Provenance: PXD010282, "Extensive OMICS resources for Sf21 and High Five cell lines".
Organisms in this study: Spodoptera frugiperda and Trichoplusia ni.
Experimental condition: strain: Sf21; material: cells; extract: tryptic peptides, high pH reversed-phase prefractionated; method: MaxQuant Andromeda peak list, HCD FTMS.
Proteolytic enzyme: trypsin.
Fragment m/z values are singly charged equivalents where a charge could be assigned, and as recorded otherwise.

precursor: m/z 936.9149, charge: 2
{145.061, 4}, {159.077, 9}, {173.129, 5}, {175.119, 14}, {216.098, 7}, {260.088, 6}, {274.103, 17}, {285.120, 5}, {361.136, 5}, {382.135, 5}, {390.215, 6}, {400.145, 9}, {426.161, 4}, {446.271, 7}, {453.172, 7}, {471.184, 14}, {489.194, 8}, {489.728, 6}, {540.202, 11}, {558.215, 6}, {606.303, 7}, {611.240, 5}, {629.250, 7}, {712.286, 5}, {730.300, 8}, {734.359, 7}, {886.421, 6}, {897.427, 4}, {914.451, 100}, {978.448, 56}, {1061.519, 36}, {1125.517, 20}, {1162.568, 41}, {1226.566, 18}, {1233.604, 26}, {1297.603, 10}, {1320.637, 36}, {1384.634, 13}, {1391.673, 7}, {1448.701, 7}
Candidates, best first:
1) TGDSGASATFPM(+15.99)QC(+57.02)SALR | 0.95
Modifications: oxidation on M12 and carbamidomethylation on C14
Chemical formula: C75H121N23O29S2
Monoisotopic mass: 1871.8142 Da
Cleavages seen: 12 of 17
Taxon: Spodoptera frugiperda
Residues whose order the peaks leave open: T1-G2, G5-A6, P11-M12, S15-L17
Explained peaks: 145.061 (internal-SG), 159.077 (b2+), 175.119 (y1+), 216.098 (internal-SGA), 260.088 (internal-GDS), 274.103 (b3+), 361.136 (b4+), 400.145 (b5-H2O+), 446.271 (y4+), 471.184 (b6-H2O+), 489.194 (b6+), 558.215 (b7-H2O+), 606.303 (y5+), 629.250 (b8-H2O+), 730.300 (b9-H2O+), 734.359 (y6+), 914.451 (y8-CH4SO+), 978.448 (y8+), 1061.519 (y9-CH4SO+), 1125.517 (y9+), 1162.568 (y10-CH4SO+), 1226.566 (y10+), 1233.604 (y11-CH4SO+), 1297.603 (y11+), 1320.637 (y12-CH4SO+), 1384.634 (y12+), 1391.673 (y13-CH4SO+), 1448.701 (y14-CH4SO+)